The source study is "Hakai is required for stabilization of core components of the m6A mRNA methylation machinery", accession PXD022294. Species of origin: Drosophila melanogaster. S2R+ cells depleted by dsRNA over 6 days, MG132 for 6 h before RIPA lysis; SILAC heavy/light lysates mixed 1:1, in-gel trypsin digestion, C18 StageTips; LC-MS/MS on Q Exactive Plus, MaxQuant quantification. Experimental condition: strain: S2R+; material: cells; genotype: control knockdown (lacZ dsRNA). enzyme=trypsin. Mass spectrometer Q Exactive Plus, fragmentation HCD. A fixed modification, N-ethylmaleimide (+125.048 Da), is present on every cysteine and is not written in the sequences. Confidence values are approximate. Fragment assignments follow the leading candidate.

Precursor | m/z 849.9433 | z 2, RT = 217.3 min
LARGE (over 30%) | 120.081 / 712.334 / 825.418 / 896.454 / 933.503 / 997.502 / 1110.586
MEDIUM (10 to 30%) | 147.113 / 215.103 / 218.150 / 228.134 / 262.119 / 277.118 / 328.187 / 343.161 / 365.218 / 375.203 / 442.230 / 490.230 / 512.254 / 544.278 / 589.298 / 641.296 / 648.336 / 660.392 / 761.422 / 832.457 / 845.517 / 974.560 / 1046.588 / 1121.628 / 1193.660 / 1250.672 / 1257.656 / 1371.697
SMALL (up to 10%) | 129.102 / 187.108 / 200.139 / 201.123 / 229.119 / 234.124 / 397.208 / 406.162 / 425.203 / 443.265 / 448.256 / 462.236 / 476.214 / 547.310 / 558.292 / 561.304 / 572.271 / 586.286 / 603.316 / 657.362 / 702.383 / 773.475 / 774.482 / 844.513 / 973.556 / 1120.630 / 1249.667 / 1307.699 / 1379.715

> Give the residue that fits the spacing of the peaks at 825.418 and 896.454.
Gap 71.036: alanine (A), residue mass 71.037.

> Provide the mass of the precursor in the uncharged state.
It comes to 1697.872 Da, via (m/z − 1.00728) × 2.

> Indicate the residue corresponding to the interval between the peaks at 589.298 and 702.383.
The observed gap, 113.085, agrees with the residue mass of leucine or isoleucine (L/I), 113.084.

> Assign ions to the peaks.
ion	m/z
F immonium	120.081
y(1)-H2O	129.102
y(1)	147.113
a(2)	187.108
y(2)-H2O	200.139
y(2)-NH3	201.123
b(2)	215.103
y(2)	218.150
internal LN	228.134
internal DL	229.119
internal NF-CO	234.124
internal NF	262.119
b(3)	328.187
internal DLN	343.161
y(3)	365.218
internal LNF	375.203
b(4)-NH3	425.203
b(4)	442.230
y(4)-CH4SO	448.256
internal DLNF	490.230
y(4)	512.254
a(5)	561.304
b(5)-NH3	572.271
b(5)	589.298
y(5)	641.296
y(6)-CH4SO	648.336
b(6)	702.383
y(6)	712.334
y(7)-CH4SO	761.422
y(7)	825.418
y(8)-CH4SO	832.457
y(8)	896.454
y(9)-CH4SO	933.503
y(9)	997.502
y(10)-CH4SO	1046.588
y(10)	1110.586
y(11)-CH4SO	1193.660
y(11)	1257.656
y(12)-CH4SO	1307.699
y(12)	1371.697

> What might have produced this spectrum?
VDLNFLTAIAEM[Oxidation]FAK
Estimated probability: 99%
Alternative assignments: none close
Probably mixed in: LGFEEFEALLTDIAK (2+, m/z 848.45): y(5) 547.310, y(6) 660.392, y(7) 773.475, y(8) 844.513, y(9) 973.556, y(10) 1120.630, y(11) 1249.667